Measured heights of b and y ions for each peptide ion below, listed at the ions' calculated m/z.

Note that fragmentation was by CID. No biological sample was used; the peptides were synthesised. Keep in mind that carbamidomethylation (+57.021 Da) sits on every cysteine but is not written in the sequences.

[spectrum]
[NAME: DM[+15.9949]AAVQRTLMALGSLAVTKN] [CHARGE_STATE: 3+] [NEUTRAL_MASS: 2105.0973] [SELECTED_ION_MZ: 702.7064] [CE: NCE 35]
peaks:
(362.203) 1 [y3];
(461.272) 1 [y4];
(501.755) 1 [b9 2+];
(532.309) 2 [y5];
(567.276) 3 [b10 2+];
(602.794) 6 [b11 2+];
(609.350) 3 [y12 2+];
(632.271) 1 [b6];
(645.393) 4 [y6];
(659.336) 48 [b12 2+];
(659.874) 11 [y13 2+];
(687.847) 6 [b13 2+];
(731.363) 3 [b14 2+];
(732.425) 2 [y7];
(787.905) 3 [b15 2+];
(788.372) 3 [b7];
(789.446) 4 [y8];
(823.424) 8 [b16 2+];
(872.958) 16 [b17 2+];
(887.006) 2 [y17 2+];
(902.531) 2 [y9];
(922.525) 3 [y18 2+];
(923.482) 27 [b18 2+];
(987.529) 100 [b19 2+]

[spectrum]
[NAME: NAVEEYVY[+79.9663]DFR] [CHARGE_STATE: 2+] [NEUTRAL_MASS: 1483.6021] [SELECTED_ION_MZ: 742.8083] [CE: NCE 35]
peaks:
(285.156) 32 [b3];
(322.187) 23 [y2];
(390.160) 1 [y5 2+];
(414.198) 14 [b4];
(437.214) 14 [y3];
(471.691) 2 [y6 2+];
(536.213) 1 [y7 2+];
(543.241) 23 [b5];
(600.734) 3 [y8 2+];
(650.268) 52 [y9 2+];
(680.244) 79 [y4];
(685.787) 7 [y10 2+];
(706.304) 26 [b6];
(779.312) 57 [y5];
(805.373) 26 [b7];
(942.376) 95 [y6];
(1048.402) 13 [b8];
(1071.418) 45 [y7];
(1163.429) 23 [b9];
(1200.461) 100 [y8];
(1299.529) 29 [y9];
(1310.498) 7 [b10]

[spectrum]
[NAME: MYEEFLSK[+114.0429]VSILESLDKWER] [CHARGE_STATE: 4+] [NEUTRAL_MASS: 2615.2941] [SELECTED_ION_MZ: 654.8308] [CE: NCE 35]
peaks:
(295.111) 5 [b2];
(309.672) 1 [y4 2+];
(424.154) 2 [b3];
(467.243) 3 [y7 2+];
(490.241) 2 [y3];
(531.764) 4 [y8 2+];
(553.196) 2 [b4];
(571.763) 1 [b8 2+];
(572.981) 8 [y13 3+];
(588.306) 8 [y9 2+];
(601.992) 20 [y14 3+];
(618.336) 2 [y4];
(621.297) 1 [b9 2+];
(639.686) 7 [y15 3+];
(644.848) 6 [y10 2+];
(688.364) 26 [y11 2+];
(688.709) 27 [y16 3+];
(700.265) 3 [b5];
(731.723) 5 [y17 3+];
(737.899) 28 [y12 2+];
(774.737) 59 [y18 3+];
(813.349) 4 [b6];
(814.735) 2 [b19 3+];
(829.092) 100 [y19 3+];
(842.419) 2 [b13 2+];
(858.968) 2 [y13 2+];
(900.381) 2 [b7];
(902.484) 10 [y14 2+];
(959.026) 1 [y15 2+];
(1032.560) 2 [y16 2+]

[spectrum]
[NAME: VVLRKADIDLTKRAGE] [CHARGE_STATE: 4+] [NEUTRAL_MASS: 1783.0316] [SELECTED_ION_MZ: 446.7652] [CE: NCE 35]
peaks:
(199.144) 3 [b2];
(276.119) 3 [y3];
(331.185) 1 [y6 2+];
(387.727) 16 [y7 2+];
(391.748) 2 [b7 2+];
(396.879) 2 [y11 3+];
(432.220) 4 [y4];
(439.577) 2 [y12 3+];
(491.611) 2 [y13 3+];
(501.783) 9 [y9 2+];
(503.647) 1 [b13 3+];
(505.803) 7 [b9 2+];
(529.306) 100 [y14 3+];
(546.333) 2 [b15 3+];
(559.296) 3 [y10 2+];
(560.315) 3 [y5];
(562.345) 53 [b10 2+];
(594.815) 4 [y11 2+];
(596.424) 1 [b5];
(661.363) 2 [y6]

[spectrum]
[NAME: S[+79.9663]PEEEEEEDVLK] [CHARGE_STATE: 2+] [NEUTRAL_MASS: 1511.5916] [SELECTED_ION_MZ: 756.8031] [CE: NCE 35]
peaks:
(260.197) 15 [y2];
(265.058) 10 [b2];
(359.265) 11 [y3];
(394.101) 17 [b3];
(474.292) 34 [y4];
(495.735) 3 [y8 2+];
(523.144) 24 [b4];
(560.256) 3 [y9 2+];
(603.335) 27 [y5];
(624.778) 8 [y10 2+];
(652.186) 17 [b5];
(673.304) 30 [y11 2+];
(732.377) 35 [y6];
(781.229) 6 [b6];
(861.420) 51 [y7];
(910.271) 6 [b7];
(990.463) 83 [y8];
(1039.314) 5 [b8];
(1119.505) 100 [y9];
(1154.341) 9 [b9];
(1248.548) 7 [y10];
(1253.409) 13 [b10];
(1366.493) 14 [b11]

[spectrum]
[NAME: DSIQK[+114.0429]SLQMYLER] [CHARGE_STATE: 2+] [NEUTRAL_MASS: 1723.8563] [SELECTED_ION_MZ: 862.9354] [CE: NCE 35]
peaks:
(304.162) 9 [y2];
(316.150) 3 [b3];
(417.246) 25 [y3];
(443.735) 4 [b7 2+];
(444.209) 5 [b4];
(580.309) 44 [y4];
(641.335) 7 [y9 2+];
(686.347) 21 [b5];
(705.364) 15 [y10 2+];
(711.349) 54 [y5];
(761.906) 16 [y11 2+];
(773.379) 6 [b6];
(775.880) 2 [b12 2+];
(805.422) 8 [y12 2+];
(839.408) 46 [y6];
(886.463) 9 [b7];
(952.492) 31 [y7];
(1014.521) 14 [b8];
(1039.524) 100 [y8];
(1145.562) 14 [b9];
(1281.662) 36 [y9];
(1308.625) 14 [b10];
(1409.721) 6 [y10];
(1421.709) 8 [b11];
(1550.752) 7 [b12]

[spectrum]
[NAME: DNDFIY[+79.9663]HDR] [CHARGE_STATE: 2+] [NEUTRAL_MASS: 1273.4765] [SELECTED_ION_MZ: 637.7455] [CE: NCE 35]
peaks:
(230.077) 9 [b2];
(290.146) 8 [y2];
(335.621) 2 [y4 2+];
(345.104) 36 [b3];
(392.163) 7 [y5 2+];
(427.205) 20 [y3];
(465.697) 61 [y6 2+];
(492.173) 18 [b4];
(493.176) 3 [b7 2+];
(523.211) 40 [y7 2+];
(580.232) 60 [y8 2+];
(605.257) 9 [b5];
(670.234) 100 [y4];
(783.319) 57 [y5];
(848.286) 2 [b6];
(930.387) 26 [y6];
(985.345) 5 [b7];
(1045.414) 8 [y7];
(1100.372) 11 [b8]

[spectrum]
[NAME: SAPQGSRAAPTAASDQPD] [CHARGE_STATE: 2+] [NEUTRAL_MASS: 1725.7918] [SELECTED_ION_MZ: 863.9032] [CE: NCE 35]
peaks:
(359.156) 4 [y3];
(474.183) 3 [y4];
(528.241) 2 [b6];
(561.215) 8 [y5];
(583.799) 2 [b13 2+];
(600.286) 2 [y12 2+];
(627.315) 3 [b14 2+];
(632.252) 9 [y6];
(643.802) 4 [y13 2+];
(672.313) 5 [y14 2+];
(684.342) 12 [b7];
(703.289) 14 [y7];
(736.342) 3 [y15 2+];
(748.858) 85 [b16 2+];
(755.379) 26 [b8];
(784.869) 100 [y16 2+];
(797.384) 35 [b17 2+];
(804.337) 5 [y8];
(820.387) 17 [y17 2+];
(826.417) 98 [b9];
(901.390) 73 [y9];
(923.469) 3 [b10];
(972.427) 12 [y10];
(1024.517) 7 [b11];
(1043.464) 5 [y11];
(1095.554) 24 [b12];
(1166.591) 33 [b13];
(1199.565) 3 [y12];
(1253.623) 8 [b14];
(1286.597) 2 [y13];
(1343.619) 4 [y14];
(1368.650) 12 [b15];
(1496.709) 36 [b16]

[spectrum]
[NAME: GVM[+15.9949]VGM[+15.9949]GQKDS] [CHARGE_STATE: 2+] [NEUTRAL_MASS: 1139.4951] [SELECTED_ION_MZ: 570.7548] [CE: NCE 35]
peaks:
(221.077) 5 [y2];
(304.133) 26 [b3];
(341.147) 2 [y6 2+];
(349.172) 15 [y3];
(369.658) 13 [y7 2+];
(403.201) 11 [b4];
(460.222) 15 [b5];
(477.230) 6 [y4];
(492.710) 68 [y9 2+];
(518.234) 100 [b10 2+];
(534.252) 11 [y5];
(542.244) 4 [y10 2+];
(607.258) 7 [b6];
(664.279) 3 [b7];
(681.287) 7 [y6];
(738.309) 40 [y7];
(792.338) 22 [b8];
(837.377) 31 [y8];
(920.433) 15 [b9];
(984.412) 12 [y9]

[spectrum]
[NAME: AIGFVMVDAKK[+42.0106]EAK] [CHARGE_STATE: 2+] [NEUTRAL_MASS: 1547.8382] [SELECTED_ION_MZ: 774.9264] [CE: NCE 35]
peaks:
(242.150) 6 [b3];
(347.193) 4 [y3];
(389.218) 8 [b4];
(416.232) 1 [y7 2+];
(465.766) 2 [y8 2+];
(488.287) 9 [b5];
(517.298) 20 [y4];
(531.287) 8 [y9 2+];
(580.821) 17 [y10 2+];
(601.834) 2 [b11 2+];
(619.327) 12 [b6];
(645.393) 11 [y5];
(654.355) 18 [y11 2+];
(666.355) 3 [b12 2+];
(682.866) 75 [y12 2+];
(701.874) 3 [b13 2+];
(716.430) 29 [y6];
(718.396) 12 [b7];
(739.408) 9 [y13 2+];
(831.457) 54 [y7];
(833.423) 8 [b8];
(904.460) 5 [b9];
(930.525) 51 [y8];
(1032.555) 5 [b10];
(1061.566) 100 [y9];
(1160.634) 48 [y10];
(1202.660) 7 [b11];
(1307.703) 6 [y11];
(1331.703) 21 [b12];
(1364.724) 12 [y12];
(1402.740) 9 [b13]